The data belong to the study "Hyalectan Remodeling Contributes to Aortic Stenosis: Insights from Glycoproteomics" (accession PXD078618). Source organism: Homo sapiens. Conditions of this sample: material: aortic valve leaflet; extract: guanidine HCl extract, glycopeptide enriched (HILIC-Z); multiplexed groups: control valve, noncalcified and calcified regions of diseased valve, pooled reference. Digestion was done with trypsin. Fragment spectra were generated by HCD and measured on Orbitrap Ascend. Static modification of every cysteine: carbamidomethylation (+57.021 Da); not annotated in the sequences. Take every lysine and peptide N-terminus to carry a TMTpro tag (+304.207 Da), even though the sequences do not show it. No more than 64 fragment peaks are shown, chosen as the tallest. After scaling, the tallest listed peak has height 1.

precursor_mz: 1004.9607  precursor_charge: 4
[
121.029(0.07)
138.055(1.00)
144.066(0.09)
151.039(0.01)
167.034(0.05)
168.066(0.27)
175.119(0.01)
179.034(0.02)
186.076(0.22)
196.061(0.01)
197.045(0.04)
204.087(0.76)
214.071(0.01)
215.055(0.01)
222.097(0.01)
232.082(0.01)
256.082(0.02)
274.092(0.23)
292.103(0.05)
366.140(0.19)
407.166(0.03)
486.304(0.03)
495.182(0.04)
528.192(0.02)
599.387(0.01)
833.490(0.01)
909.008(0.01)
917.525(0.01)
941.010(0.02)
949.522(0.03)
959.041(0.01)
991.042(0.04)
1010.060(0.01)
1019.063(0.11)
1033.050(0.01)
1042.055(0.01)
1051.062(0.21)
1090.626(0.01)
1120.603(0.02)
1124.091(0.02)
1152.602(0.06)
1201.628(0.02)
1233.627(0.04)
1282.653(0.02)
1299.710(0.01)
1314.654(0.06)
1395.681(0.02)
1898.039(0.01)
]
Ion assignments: 138.055 = HexNAc fragment, 144.066 = HexNAc fragment, 168.066 = HexNAc-2H2O, 175.119 = y1, 186.076 = HexNAc-H2O, 204.087 = HexNAc, 366.140 = HexHexNAc, 486.304 = y4, 528.192 = Hex2HexNAc, 599.387 = y5, 833.490 = y7, 949.522 = Y0++, 1051.062 = Y1++, 1090.626 = y10, 1124.091 = Y1+Fuc++, 1233.627 = Y3++, 1314.654 = Y4++, 1395.681 = Y5++, 1898.039 = Y0
Best match: M[Oxidation]IENGSLSFLPTLR, glycosylated (about 2118 Da of glycan, composition uncertain), taking the precursor as the M+1 isotope peak, probability 0.90
Measured neutral mass: 4015.814 Da